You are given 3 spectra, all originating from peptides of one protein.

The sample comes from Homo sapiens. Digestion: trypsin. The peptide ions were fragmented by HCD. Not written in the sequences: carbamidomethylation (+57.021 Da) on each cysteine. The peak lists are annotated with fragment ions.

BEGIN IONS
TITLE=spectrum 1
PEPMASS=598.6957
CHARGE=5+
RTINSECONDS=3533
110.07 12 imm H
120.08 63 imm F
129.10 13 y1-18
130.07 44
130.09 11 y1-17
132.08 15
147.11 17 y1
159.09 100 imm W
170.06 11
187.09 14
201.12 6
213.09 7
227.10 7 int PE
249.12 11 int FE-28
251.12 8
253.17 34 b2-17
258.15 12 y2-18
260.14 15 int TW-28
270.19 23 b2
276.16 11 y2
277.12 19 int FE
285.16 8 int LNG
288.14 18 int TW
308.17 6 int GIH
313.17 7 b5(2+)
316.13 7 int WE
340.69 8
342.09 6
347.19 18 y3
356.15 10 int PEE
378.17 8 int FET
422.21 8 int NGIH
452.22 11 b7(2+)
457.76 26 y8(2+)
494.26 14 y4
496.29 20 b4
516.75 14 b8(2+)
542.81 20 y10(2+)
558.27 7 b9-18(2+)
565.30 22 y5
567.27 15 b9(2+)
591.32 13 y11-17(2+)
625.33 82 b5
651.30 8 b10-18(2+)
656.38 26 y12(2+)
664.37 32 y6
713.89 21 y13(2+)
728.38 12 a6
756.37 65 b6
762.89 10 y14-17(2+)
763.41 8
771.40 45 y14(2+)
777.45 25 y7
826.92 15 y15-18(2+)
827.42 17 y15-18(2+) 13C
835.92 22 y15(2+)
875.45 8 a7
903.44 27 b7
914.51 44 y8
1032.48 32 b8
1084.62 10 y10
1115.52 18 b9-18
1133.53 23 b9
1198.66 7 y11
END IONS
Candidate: LRPEEMFETWEDDLNGIHIVAFAEK
P(correct): 0.99
Lower-ranked matches: none found

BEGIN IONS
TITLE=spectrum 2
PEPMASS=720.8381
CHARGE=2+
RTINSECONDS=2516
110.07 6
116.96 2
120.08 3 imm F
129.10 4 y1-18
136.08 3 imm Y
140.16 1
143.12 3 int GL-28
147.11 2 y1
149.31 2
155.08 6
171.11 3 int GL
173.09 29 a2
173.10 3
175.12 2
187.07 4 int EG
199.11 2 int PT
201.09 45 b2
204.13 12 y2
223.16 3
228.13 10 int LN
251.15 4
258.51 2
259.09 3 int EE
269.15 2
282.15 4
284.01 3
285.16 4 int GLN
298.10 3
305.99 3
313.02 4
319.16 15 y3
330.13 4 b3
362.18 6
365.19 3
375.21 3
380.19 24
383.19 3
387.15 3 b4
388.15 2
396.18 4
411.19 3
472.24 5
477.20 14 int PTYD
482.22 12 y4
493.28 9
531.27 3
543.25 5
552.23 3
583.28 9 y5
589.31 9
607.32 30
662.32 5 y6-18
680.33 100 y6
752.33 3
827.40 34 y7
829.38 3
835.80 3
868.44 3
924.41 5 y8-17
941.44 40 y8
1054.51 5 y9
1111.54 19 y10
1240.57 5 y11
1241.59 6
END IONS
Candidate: AEEGLNFPTYDGK
P(correct): 0.99
Lower-ranked matches: none found

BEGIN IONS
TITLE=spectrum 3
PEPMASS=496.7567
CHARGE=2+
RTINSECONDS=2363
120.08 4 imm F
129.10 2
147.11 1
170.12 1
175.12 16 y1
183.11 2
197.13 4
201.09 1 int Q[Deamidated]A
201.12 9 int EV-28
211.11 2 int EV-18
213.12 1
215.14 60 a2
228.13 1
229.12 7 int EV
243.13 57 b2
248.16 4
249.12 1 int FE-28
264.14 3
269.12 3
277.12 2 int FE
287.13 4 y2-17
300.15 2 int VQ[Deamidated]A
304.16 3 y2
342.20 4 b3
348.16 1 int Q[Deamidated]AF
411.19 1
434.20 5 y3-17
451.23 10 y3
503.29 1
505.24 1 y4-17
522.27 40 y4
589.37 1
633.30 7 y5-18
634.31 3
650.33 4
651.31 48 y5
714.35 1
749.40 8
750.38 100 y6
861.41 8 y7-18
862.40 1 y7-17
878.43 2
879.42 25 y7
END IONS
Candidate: LEVQ[Deamidated]AFER
P(correct): 0.99
Lower-ranked matches: none found

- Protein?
  Calsequestrin-2 (CASQ2, O14958).

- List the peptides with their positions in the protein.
  AEEGLNFPTYDGK (19-31), LEVQAFER (153-160), LRPEEMFETWEDDLNGIHIVAFAEK (252-276).

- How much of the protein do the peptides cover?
  46 of 399 residues covered (12%).